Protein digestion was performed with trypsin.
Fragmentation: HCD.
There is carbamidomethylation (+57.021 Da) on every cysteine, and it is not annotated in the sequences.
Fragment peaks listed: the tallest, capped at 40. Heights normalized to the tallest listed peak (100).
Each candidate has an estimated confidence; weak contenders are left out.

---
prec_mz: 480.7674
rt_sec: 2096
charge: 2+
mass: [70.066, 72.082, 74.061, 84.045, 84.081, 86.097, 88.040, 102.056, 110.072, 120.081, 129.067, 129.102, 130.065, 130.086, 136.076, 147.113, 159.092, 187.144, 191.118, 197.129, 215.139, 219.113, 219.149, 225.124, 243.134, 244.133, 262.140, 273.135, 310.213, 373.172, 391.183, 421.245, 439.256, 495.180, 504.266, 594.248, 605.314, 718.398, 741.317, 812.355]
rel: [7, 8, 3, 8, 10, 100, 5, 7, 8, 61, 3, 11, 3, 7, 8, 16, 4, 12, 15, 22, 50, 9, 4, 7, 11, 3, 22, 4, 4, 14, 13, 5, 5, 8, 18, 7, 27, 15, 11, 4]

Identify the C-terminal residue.
Lysine [K].

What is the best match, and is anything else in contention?
ELLTLEDK
Estimated confidence: 0.99
Alternatives: none

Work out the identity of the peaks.
imm T (74.061), imm E-H2O (84.045), imm K-NH3 (84.081), imm L/I (86.097), imm D (88.040), a1 (102.056), y1-H2O (129.102), y1-NH3 (130.086), y1 (147.113), a2 (215.139), b2-H2O (225.124), b2 (243.134), y2-H2O (244.133), y2 (262.140), y3-H2O (373.172), y3 (391.183), b4-H2O (439.256), y4 (504.266), y5 (605.314), y6 (718.398)

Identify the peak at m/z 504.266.
The signal at m/z 504.266 corresponds to y4, namely the last 4 residues (LEDK), charge 1+.

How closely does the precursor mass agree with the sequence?
The error is +2.8 ppm relative to the theoretical m/z of 480.7660.

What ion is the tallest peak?
You are looking at imm L/I at m/z 86.097, which corresponds to the immonium ion of leucine or isoleucine.

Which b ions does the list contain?
b2.